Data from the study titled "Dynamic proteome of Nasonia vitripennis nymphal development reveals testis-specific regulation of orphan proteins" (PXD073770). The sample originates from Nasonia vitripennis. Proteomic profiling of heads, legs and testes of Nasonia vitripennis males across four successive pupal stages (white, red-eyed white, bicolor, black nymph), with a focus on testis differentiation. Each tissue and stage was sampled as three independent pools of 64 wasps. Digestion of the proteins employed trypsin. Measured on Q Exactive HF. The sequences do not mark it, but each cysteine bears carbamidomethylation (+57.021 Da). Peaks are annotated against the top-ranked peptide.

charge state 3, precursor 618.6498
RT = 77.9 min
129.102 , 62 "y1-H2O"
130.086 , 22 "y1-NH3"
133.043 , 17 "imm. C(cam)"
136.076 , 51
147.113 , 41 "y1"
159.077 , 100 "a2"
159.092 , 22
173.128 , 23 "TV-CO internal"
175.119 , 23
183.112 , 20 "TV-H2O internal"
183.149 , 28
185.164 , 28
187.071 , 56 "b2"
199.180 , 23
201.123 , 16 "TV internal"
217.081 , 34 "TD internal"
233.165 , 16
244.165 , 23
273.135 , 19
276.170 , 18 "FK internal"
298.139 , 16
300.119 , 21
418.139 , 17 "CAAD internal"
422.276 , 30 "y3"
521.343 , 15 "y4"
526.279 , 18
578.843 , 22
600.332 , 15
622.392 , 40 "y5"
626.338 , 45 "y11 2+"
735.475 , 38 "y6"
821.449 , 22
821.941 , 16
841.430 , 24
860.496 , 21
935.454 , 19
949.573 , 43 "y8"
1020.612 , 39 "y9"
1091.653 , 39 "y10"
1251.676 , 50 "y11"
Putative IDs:
1. DATDTVCAADVLTVFKK | firm
Molecular formula: C80H132N20O28S
Precursor mass error: +1.9 ppm
Matched intensity: 64%
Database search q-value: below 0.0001
From protein: S-methyl-5'-thioadenosine phosphorylase (100114672, A0A7M7IPE6)
Species: Nasonia vitripennis
Measured neutral mass: 1852.928 Da
Order taken from the database: D1-A2, T3-V6, D10-V11, F15-K16